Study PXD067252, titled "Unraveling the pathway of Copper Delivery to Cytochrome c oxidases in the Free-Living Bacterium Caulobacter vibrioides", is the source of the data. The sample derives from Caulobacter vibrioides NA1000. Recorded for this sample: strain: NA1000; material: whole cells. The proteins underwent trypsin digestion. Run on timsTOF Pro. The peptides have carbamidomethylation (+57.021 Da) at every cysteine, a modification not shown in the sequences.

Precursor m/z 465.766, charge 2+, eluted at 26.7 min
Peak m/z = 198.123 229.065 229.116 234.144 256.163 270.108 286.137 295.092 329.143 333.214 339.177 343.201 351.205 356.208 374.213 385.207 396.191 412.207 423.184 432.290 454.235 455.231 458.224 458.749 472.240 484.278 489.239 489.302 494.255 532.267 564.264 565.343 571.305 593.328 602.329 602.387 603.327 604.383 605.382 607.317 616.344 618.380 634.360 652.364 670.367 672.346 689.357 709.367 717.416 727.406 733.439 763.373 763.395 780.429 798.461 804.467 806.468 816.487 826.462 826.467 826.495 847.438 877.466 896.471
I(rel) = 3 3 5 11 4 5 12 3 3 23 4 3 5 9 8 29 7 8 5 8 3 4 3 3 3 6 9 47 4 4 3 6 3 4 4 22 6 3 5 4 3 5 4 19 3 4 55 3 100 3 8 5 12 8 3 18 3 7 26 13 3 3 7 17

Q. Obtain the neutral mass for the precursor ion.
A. Subtract 1.00728 from the m/z and multiply the result by 2: 929.517 Da.

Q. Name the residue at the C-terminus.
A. Lysine, K.

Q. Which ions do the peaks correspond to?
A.
m/z 234.14: y2 +SK
m/z 333.21: y3 +V
m/z 432.29: y4 +V
m/z 489.30: y5 +G
m/z 602.39: y6 +I
m/z 717.42: y7 +D
m/z 816.49: y8 +V
m/z 329.14: b3 +NVD
m/z 798.46: y8-18
m/z 343.20: int(GVVS)
m/z 385.21: int(VDIG)

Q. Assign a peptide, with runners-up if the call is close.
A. NVDIGVVSK
Estimated confidence: 0.99
Other possibilities: none close

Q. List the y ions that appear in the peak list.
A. y2, y3, y4, y5, y6, y7 and y8.

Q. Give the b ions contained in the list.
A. b3.

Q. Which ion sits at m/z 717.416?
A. m/z 717.416: y7, the last 7 residues (DIGVVSK), charge 1+.

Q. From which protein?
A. NADH-quinone oxidoreductase subunit D (nuoD, Q9A6X4), residues 205 to 213.